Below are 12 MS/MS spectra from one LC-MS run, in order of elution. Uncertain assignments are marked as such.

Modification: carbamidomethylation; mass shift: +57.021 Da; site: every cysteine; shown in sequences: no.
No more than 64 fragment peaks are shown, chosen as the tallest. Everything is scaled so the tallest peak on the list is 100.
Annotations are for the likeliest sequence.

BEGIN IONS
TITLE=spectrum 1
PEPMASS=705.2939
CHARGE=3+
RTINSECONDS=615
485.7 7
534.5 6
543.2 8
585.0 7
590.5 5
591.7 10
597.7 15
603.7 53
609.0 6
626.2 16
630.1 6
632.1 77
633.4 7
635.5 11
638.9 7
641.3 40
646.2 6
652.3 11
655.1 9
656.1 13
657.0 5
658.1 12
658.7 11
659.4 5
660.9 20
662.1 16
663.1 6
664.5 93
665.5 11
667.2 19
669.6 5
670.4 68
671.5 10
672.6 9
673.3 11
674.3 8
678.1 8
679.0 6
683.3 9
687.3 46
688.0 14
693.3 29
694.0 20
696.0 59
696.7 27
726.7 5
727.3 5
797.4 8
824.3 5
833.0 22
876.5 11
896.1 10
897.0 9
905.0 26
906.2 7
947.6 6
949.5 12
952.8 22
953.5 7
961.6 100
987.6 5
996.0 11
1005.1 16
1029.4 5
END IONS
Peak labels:
658.1,y7
1029.4,y10
641.3,y12^2
726.7,y14^2
949.5,y18^2
543.2,b10^2
664.5,b12^2
797.4,b14^2
876.5,b16^2
905.0,b17^2
603.7,b17^3
961.6,b18^2
670.4,b19^3
833.0,b8 or b15^2
Top candidate: DTSDKDGNHDNQEHASGISS 99%

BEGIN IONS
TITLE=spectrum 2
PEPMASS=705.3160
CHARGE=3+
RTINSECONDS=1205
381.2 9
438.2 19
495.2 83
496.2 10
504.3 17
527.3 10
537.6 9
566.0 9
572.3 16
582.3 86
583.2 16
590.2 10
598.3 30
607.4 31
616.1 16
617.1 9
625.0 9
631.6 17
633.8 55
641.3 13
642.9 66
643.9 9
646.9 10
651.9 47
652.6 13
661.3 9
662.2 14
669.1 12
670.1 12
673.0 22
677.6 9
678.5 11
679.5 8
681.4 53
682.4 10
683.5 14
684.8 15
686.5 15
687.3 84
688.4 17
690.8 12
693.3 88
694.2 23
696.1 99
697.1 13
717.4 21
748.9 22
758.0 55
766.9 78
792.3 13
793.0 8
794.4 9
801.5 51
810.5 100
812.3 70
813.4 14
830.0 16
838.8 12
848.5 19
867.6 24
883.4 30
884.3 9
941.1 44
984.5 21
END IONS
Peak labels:
381.2,y3
438.2,y4
495.2,y5
582.3,y6
681.4,y7
812.3,y8
883.4,y9
607.4,y12^2
642.9,y13^2
693.3,y14^2
566.0,b12^2
651.9,b14^2
717.4,b15^2
766.9,b16^2
810.5,b17^2
838.8,b18^2
867.6,b19^2
941.1,b20^2
984.5,y10 or b21^2
496.2,y5 isotope
583.2,y6 isotope
682.4,y7 isotope
813.4,y8 isotope
884.3,y9 isotope
Top candidate: ASASGHMSTAQTTAMVSGGM(+15.99)SK 99%

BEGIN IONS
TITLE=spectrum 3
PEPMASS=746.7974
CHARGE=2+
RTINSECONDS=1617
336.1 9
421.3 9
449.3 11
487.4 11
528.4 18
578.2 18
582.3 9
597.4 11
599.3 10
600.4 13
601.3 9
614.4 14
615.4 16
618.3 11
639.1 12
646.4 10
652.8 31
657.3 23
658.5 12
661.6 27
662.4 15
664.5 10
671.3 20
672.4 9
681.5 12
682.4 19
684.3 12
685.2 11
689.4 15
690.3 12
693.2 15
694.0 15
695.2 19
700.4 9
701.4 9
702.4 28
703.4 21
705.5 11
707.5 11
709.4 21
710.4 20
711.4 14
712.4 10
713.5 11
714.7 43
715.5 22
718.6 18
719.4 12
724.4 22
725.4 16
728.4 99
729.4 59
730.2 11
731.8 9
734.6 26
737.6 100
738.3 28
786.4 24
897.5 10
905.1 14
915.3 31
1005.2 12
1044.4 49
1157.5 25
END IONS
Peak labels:
528.4,y5
657.3,y6
786.4,y7
915.3,y8
1044.4,y9
1157.5,y10
681.5,y12^2
336.1,b3
449.3,b4
578.2,b5
421.3,a4
652.8,y11^2 or b11^2
737.6,p-H2O^2
658.5,y6 isotope
Top candidate: MGM(+15.99)IEEEESDHLG 70% / M(+15.99)GMIEEEESDHLG 25%
Localization is not certain.

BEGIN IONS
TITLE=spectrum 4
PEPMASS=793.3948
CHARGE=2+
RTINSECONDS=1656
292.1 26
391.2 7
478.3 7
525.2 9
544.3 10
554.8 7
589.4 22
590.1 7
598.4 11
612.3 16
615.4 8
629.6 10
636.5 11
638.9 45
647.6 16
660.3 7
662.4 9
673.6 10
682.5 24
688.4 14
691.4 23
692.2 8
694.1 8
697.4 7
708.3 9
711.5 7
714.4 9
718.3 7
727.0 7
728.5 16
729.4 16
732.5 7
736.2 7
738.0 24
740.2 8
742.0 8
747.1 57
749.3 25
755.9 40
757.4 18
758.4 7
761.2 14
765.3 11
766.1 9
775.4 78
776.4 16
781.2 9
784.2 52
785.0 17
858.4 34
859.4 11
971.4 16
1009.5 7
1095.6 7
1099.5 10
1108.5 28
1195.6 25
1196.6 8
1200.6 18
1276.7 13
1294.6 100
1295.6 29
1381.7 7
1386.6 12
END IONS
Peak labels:
292.1,y3
391.2,y4
478.3,y5
714.4,y7
858.4,y9
971.4,y10
1099.5,y11
1200.6,y12
1386.6,y14
694.1,y14^2
615.4,b6
728.5,b7
1009.5,b10
1108.5,b11
554.8,b11^2
1195.6,b12
1294.6,b13
1381.7,b14
691.4,b14^2
755.9,b15^2
697.4,y7-NH3
711.5,b7-NH3
1276.7,b13-H2O
638.9,b13-H2O^2
747.1,b15-H2O^2
598.4,b12^2 or b6-NH3
784.2,p-H2O^2
859.4,y9 isotope
1196.6,b12 isotope
1295.6,b13 isotope
Top candidate: AQSVTQLGSHVSVSEG 99%

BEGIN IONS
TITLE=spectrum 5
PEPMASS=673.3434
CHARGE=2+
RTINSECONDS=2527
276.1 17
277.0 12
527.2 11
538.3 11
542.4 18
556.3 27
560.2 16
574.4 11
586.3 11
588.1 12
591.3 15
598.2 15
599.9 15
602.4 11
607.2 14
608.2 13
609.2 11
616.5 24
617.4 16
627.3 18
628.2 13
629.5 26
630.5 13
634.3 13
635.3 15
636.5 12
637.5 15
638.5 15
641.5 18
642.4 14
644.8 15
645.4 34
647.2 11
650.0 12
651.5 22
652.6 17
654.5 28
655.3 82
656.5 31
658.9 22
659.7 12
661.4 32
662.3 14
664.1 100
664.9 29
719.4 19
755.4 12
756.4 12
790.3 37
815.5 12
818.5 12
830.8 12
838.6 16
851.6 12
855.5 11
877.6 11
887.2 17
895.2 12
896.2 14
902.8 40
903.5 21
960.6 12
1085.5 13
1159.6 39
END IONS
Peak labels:
591.3,y6
719.4,y8
790.3,y9
903.5,y10
960.6,y11
556.3,b6
627.3,b7
755.4,b9
1159.6,b13
538.3,b6-H2O
664.1,p-H2O^2
Top candidate: ASVQGLAGAFGAEPA 99%

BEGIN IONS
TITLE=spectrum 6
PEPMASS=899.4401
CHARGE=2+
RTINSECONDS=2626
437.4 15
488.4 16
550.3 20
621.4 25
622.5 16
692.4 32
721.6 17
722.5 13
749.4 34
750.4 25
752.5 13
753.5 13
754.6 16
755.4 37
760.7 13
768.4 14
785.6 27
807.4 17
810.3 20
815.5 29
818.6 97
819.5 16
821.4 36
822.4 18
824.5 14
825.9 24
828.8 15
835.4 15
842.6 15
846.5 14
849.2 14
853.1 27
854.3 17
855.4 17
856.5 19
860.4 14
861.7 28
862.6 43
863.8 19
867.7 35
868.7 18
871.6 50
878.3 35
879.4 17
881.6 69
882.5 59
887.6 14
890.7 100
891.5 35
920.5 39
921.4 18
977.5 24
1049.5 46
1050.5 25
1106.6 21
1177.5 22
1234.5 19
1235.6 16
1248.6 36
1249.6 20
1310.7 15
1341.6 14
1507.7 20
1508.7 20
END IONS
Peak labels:
749.4,y7
878.3,y8
977.5,y9
1177.5,y11
1248.6,y12
785.6,y15^2
437.4,b4
550.3,b5
621.4,b6
821.4,b8
920.5,b9
1049.5,b10
1234.5,b12
1507.7,b14
754.6,b14^2
818.6,b15^2
860.4,y8-H2O
692.4,y6 or b7
1106.6,y10 or b11
890.7,p-H2O^2
822.4,b8 isotope
879.4,y8 isotope
921.4,b9 isotope
1050.5,b10 isotope
1235.6,b12 isotope
1249.6,y12 isotope
1508.7,b14 isotope
Top candidate: DLAHLAAEVEGKCLQSG 99%

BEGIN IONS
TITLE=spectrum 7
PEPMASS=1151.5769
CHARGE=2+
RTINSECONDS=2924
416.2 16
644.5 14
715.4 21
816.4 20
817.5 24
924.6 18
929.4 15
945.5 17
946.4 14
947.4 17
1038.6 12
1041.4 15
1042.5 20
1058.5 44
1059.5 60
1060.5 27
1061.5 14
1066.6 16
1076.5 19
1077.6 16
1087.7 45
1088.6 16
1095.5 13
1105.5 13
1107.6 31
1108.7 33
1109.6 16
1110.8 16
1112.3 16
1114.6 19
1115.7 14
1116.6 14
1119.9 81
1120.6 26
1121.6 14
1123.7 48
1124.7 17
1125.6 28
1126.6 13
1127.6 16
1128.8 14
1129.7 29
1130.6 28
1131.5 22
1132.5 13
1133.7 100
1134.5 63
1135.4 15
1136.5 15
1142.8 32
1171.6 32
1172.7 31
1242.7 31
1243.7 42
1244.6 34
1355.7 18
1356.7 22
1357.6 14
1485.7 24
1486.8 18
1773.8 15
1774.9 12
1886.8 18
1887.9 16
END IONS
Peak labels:
416.2,y3
644.5,y5
715.4,y6
816.4,y7
1058.5,y9
1171.6,y10
1242.7,y11
1355.7,y12
817.5,b9
946.4,b10
1059.5,b11
1243.7,b13
1485.7,b15
929.4,b10-NH3
1060.5,b11 isotope
1244.6,b13 isotope
1486.8,b15 isotope
Top candidate: ASEAVACGAELALNQTAEVLQR as its M+1 isotope 40% / ASEAVACGAELALNQ(+0.98)TAEVLQR 40% / something unlisted 20%
The extra dalton could be deamidation or an isotope peak.

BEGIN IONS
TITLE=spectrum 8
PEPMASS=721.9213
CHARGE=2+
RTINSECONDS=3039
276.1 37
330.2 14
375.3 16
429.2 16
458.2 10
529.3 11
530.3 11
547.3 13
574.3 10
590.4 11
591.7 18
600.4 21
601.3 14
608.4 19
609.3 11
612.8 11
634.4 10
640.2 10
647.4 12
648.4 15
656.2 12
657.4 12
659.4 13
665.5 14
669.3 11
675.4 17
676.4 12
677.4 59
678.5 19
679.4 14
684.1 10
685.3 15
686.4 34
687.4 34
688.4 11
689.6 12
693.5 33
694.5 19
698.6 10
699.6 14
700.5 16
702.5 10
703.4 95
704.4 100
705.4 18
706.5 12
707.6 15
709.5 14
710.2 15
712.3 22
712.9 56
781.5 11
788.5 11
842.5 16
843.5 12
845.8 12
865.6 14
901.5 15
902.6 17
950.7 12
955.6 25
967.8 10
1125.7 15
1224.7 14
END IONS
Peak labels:
600.4,b5
842.5,b7
955.6,b8
1125.7,b10
1224.7,b11
712.9,p-H2O^2
Top candidate: VKQMIEIIGLVAE 80% / something unlisted 20%

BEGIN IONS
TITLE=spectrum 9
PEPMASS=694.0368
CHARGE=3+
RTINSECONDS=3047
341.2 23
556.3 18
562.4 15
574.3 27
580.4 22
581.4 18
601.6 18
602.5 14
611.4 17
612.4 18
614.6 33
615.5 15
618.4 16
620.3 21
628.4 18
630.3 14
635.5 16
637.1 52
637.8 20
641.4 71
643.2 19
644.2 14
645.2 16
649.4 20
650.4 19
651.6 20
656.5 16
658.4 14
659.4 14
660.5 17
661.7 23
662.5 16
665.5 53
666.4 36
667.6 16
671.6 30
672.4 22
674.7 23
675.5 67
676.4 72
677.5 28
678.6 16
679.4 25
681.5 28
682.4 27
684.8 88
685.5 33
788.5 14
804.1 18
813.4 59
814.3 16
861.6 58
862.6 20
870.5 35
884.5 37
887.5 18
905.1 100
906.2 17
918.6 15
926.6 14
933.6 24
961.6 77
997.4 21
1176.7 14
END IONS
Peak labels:
341.2,y3
612.4,y6
804.1,y15^2
861.6,y16^2
905.1,y17^2
961.6,y18^2
641.4,y18^3
997.4,y19^2
660.5,b7
870.5,b17^2
Top candidate: SALSDADIFHLANLTGLPPK 90%

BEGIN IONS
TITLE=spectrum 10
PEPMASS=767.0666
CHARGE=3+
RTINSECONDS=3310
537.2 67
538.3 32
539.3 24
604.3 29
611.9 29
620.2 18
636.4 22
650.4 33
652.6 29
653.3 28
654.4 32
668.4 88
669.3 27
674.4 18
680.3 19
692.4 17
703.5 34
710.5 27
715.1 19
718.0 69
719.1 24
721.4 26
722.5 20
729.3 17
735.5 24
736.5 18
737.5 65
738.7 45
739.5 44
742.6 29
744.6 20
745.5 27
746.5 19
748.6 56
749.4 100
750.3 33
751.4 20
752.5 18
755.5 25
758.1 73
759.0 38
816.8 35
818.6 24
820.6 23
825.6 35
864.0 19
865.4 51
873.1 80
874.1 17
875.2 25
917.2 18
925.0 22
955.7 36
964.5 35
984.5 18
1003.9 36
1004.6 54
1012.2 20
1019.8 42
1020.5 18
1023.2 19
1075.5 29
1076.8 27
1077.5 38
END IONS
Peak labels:
537.2,y6
875.2,y18^2
1020.5,b10
652.6,b13^2
737.5,b15^2
538.3,y6 isotope
Top candidate: ADGIPPTVLRSPVGLSSDGISSSS 35% / something unlisted 65%

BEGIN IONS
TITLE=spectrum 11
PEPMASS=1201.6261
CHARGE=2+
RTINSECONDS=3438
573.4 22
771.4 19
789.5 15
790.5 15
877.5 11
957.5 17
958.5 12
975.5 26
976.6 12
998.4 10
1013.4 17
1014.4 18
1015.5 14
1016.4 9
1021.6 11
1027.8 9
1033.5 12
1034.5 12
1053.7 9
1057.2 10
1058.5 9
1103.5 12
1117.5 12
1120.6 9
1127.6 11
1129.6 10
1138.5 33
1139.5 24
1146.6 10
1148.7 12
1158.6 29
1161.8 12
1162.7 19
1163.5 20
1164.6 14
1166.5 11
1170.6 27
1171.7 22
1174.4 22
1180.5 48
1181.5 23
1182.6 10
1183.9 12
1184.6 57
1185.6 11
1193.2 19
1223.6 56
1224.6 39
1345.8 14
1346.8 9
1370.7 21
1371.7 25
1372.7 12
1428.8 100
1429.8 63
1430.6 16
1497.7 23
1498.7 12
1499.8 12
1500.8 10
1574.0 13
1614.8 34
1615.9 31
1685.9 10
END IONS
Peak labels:
1685.9,y16
1428.8,b15
957.5,y8-NH3
1058.5,y9-NH3
1170.6,y10-H2O
1013.4,b11-NH3
573.4,y4 or b5
958.5,y8-NH3 isotope
1171.7,y10-H2O isotope
1429.8,b15 isotope
Top candidate: LQSEDGSGKGAALITAVACRIRE 40% / something unlisted 60%

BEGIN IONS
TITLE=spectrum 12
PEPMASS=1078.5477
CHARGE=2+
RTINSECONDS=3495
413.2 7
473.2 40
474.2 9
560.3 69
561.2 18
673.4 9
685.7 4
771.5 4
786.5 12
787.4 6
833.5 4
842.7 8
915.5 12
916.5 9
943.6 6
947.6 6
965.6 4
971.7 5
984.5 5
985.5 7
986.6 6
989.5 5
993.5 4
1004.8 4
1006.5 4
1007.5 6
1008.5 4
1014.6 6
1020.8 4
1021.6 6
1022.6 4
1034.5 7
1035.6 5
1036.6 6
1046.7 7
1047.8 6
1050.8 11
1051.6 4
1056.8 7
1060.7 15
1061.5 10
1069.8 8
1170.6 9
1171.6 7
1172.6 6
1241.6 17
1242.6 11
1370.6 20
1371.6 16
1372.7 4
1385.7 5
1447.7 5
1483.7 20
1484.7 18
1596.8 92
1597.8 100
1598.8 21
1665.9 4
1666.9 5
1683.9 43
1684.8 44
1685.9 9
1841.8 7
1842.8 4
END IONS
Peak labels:
473.2,y4
560.3,y5
673.4,y6
786.5,y7
915.5,y8
1385.7,y12
1007.5,y18^2
771.5,b8
984.5,b10
1170.6,b11
1241.6,b12
1370.6,b13
1483.7,b14
1596.8,b15
1683.9,b16
1665.9,b16-H2O
1666.9,b16-NH3
1069.8,p-H2O^2
474.2,y4 isotope
561.2,y5 isotope
787.4,y7 isotope
1171.6,b11 isotope
1242.6,b12 isotope
1371.6,b13 isotope
1484.7,b14 isotope
1597.8,b15 isotope
1684.8,b16 isotope
Top candidate: AALSDAELGRWAELLSPLDE 99%

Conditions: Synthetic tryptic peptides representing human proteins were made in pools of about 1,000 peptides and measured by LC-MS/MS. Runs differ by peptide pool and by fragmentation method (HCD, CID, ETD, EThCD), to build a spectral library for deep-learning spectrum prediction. Instrument: Orbitrap Fusion ETD (fragmentation by CID). Expect fragment mass errors of up to 0.5 m/z. The peptides are synthetic standards.